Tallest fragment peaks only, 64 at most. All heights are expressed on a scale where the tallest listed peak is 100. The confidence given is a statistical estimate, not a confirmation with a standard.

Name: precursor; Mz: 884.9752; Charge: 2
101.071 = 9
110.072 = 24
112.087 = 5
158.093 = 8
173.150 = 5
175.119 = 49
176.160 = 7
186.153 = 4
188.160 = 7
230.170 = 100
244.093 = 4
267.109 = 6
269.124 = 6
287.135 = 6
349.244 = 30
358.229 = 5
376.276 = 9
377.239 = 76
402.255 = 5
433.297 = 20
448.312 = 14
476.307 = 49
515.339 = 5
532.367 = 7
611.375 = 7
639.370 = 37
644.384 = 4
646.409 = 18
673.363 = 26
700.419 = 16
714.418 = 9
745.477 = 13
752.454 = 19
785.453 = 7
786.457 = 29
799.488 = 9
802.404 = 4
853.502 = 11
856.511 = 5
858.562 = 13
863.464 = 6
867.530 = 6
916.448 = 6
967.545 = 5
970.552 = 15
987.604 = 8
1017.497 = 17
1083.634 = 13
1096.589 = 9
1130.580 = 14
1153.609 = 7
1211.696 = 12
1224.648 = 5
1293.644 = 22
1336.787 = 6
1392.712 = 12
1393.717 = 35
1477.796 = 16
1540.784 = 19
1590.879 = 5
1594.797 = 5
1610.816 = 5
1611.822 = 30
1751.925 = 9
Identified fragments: 175.119 -> y1+ +R, 673.363 -> y6+, 802.404 -> y7+ +E, 916.448 -> y8+ +N, 1017.497 -> y9+ +T, 1130.580 -> y10+ +L, 1293.644 -> y11+ +Y, 1392.712 -> y12+ +V, 377.239 -> b1+ +(tmt)-F, 476.307 -> b2+ +V, 639.370 -> b3+ +Y, 752.454 -> b4+ +L, 853.502 -> b5+ +T, 967.545 -> b6+ +N, 1096.589 -> b7+ +E, 1153.609 -> b8+ +G, 1224.648 -> b9+ +A, 158.093 -> y1-NH3+, 287.135 -> y2-NH3+, 349.244 -> a1+, 448.312 -> a2+, 611.375 -> a3+, 244.093 -> internal NE, 101.071 -> imm Q, 112.087 -> imm R-NH3, 230.170 -> whole tag
First choice: (tmt)-FVYLTNEGAQLER - 99%
Modifications: a TMT 6/10/11-plex tag on the N-terminus | Precursor mass error: +0.0 ppm | Matched intensity: 57% | Backbone bonds with an ion: 10 of 12 | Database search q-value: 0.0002 | From protein: Serine--tRNA ligase (serS, P61083) | Protein positions: 163-175 | Observed mass: 1767.936 Da

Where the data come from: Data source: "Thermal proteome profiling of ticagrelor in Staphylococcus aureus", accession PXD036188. Species sampled: Staphylococcus aureus. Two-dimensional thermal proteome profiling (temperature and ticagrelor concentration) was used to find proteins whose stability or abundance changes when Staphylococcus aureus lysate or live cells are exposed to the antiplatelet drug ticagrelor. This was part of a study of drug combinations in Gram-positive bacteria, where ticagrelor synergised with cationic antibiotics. Sample conditions: tmt mix: ticagrelor doses and temperatures (2D thermal proteome profiling). Proteins were subjected to digestion with trypsin. Mass spectrometer: Q Exactive.